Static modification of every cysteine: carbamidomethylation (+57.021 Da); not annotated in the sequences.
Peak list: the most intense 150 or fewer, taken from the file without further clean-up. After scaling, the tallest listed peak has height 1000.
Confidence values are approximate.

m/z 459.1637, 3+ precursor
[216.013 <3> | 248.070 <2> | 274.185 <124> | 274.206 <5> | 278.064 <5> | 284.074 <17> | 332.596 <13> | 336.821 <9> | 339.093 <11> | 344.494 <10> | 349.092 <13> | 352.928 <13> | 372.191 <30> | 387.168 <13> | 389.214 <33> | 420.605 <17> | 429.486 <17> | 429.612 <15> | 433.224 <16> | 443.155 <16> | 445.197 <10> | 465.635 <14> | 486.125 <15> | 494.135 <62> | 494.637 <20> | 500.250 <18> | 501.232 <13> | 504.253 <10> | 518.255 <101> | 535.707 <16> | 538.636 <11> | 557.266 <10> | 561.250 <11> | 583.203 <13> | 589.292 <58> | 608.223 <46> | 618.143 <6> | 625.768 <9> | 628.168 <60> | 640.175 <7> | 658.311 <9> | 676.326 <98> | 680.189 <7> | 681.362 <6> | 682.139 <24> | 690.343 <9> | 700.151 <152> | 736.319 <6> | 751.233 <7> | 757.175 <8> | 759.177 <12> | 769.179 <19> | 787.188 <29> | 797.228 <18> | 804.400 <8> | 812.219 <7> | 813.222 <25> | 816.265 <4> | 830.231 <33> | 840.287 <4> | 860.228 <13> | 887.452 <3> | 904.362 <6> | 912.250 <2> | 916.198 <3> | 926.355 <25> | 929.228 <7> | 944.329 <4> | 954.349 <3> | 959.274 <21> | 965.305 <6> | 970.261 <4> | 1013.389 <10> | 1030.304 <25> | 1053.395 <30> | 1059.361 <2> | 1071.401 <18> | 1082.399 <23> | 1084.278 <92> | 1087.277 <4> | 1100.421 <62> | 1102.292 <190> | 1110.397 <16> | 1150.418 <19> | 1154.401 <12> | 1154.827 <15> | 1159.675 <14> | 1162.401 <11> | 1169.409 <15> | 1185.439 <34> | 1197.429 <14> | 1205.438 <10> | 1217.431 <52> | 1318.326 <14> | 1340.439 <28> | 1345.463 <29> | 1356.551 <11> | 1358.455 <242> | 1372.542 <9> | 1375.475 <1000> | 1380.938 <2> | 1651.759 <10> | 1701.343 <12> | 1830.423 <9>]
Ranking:
#1 CDSSPDSAEDVR with a calcium ion in place of two protons (+37.947 Da); the site is not settled	0.90
Measured neutral mass: 1374.469 Da
Peak identities: 248.070 = a2, 274.185 = y2, 372.191 = y3-NH3, 389.214 = y3, 500.250 = y4-H2O, 501.232 = y4-NH3, 518.255 = y4, 589.292 = y5, 608.223 = y11++, 658.311 = y6-H2O, 676.326 = y6, 682.139 = b6-H2O, 700.151 = b6, 769.179 = b7-H2O, 787.188 = b7, 926.355 = y8, 1013.389 = y9, 1082.399 = y10-H2O, 1084.278 = b10-H2O, 1100.421 = y10, 1102.292 = b10, 1197.429 = y11-H2O, 1375.475 = precursor

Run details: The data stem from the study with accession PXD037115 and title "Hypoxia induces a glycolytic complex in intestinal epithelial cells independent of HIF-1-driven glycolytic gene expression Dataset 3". The biological source of the sample is Homo sapiens. The study asks how hypoxia promotes glycolysis beyond HIF-1-driven transcription of glycolytic enzymes. Rate-limiting glycolytic enzymes were immunoprecipitated from Caco-2 intestinal epithelial cells kept in normoxia or hypoxia (1% O2), and their interactomes were analysed by mass spectrometry. Proteins were cut into peptides with trypsin. Mass spectrometer: Q Exactive. Where isotope peaks gave a fragment's charge, it was converted to its singly charged m/z.